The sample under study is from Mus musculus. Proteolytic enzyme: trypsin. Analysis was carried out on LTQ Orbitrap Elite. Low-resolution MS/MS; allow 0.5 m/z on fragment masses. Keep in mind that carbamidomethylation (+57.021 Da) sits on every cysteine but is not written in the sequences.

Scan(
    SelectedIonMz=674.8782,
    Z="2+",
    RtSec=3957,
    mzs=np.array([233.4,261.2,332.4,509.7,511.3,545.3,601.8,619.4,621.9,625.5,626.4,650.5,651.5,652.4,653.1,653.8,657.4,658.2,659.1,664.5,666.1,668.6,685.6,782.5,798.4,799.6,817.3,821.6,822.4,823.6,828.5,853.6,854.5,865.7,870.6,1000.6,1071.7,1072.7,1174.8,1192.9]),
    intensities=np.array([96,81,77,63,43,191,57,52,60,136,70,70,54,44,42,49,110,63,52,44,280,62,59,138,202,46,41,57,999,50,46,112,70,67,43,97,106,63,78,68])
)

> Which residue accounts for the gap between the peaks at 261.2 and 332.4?
A difference of 71.2 is observed; it matches alanine (A), residue mass 71.0.

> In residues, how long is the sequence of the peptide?
Number of residues: 12.

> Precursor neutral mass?
The value is 1347.742 Da, the product of (m/z − 1.00728) and 2.

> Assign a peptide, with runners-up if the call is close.
FLAFANPLSGRR, very high, 99%

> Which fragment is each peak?
a2 233.4, b2 261.2, b3 332.4, y9^2 509.7, y10^2 545.3, b6 664.5, p-18^2 666.1, y6-17 668.6, y6 685.6, y7-17 782.5, y8-17 853.6, y8-17 M+1 854.5, y8 870.6, b10-18 or y9-17 1000.6, y10-17 1071.7, y10-17 M+1 1072.7, b11 1174.8

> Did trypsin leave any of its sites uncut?
1 left uncut: after R11.

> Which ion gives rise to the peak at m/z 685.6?
The ion y6 gives the peak at m/z 685.6; it corresponds to the last 6 residues (PLSGRR), charge 1+.

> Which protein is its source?
Myozenin-2 (Myoz2, Q9JJW5), residues 219 to 230.